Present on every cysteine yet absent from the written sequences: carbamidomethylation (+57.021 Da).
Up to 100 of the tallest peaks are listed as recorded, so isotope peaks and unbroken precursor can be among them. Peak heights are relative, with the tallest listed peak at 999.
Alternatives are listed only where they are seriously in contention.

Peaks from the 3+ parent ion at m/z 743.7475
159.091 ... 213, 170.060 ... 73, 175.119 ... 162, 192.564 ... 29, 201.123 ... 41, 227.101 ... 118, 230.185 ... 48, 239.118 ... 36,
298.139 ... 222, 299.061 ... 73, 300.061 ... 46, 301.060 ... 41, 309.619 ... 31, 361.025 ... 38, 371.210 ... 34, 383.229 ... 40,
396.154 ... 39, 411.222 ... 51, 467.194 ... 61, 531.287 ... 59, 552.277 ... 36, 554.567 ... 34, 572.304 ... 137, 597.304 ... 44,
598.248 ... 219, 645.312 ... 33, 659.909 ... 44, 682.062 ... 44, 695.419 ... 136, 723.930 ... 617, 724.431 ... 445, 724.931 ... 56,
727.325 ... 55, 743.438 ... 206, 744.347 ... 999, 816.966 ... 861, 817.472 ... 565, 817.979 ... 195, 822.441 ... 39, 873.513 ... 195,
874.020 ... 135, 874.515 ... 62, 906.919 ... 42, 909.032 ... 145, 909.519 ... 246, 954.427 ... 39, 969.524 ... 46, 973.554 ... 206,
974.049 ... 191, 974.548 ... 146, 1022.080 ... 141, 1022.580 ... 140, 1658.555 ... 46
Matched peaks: 175.119 is y1; 695.419 is y14(2+); 723.930 is y15(2+); 816.966 is y16(2+); 873.513 is y17(2+); 909.032 is y18(2+); 973.554 is y19(2+); 1022.080 is y20(2+); 597.304 is b5; 227.101 is internal-PE; 298.139 is internal-PEA; 371.210 is internal-AIW; 383.229 is internal-PVSV; 411.222 is internal-PEAI; 159.091 is imm(W); 724.431 is y15(2+) M+1; 724.931 is y15(2+) M+2; 817.472 is y16(2+) M+1; 817.979 is y16(2+) M+2; 874.020 is y17(2+) M+1; 874.515 is y17(2+) M+2; 974.049 is y19(2+) M+1; 974.548 is y19(2+) M+2; 1022.580 is y20(2+) M+1
Ranked matches:
#1 WPEAIWGAAPVSVRPPGAVLR	fairly confident
Precursor error: -0.5 ppm | Share of listed intensity explained: 64% | Organism: Toxoplasma gondii | Measured neutral mass: 2228.221 Da | Residues whose order the peaks leave open: A8-L20

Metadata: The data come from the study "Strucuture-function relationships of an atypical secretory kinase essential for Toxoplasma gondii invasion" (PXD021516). Organism(s): Toxoplasma gondii GT1. The peptides result from digestion with trypsin. Instrument of acquisition: Q Exactive Plus.